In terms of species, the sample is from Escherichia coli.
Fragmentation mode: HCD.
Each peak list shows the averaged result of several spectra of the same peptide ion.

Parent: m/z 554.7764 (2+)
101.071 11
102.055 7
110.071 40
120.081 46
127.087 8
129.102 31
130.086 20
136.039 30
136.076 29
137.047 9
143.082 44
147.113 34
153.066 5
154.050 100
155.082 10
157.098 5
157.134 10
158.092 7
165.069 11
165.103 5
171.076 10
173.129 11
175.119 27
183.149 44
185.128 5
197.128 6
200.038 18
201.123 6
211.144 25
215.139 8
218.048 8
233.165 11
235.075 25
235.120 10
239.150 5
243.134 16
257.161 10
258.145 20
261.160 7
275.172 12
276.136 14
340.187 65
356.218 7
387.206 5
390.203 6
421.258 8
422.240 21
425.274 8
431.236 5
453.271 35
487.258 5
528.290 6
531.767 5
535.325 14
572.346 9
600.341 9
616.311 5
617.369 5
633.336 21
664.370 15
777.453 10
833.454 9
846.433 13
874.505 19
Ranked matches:
1. M(+15.99)QSLPDFVR (confidence 0.90)
Theoretical neutral mass: 1107.5383 Da | Residues the ladder does not order: M1-Q2, S3-L4, P5-D6, F7-V8
Annotation:
175.119 y1
421.258 y3
633.336 y5
833.454 y7
158.092 y1-NH3
257.161 y2-NH3
616.311 y5-NH3
101.071 imm Q
120.081 imm F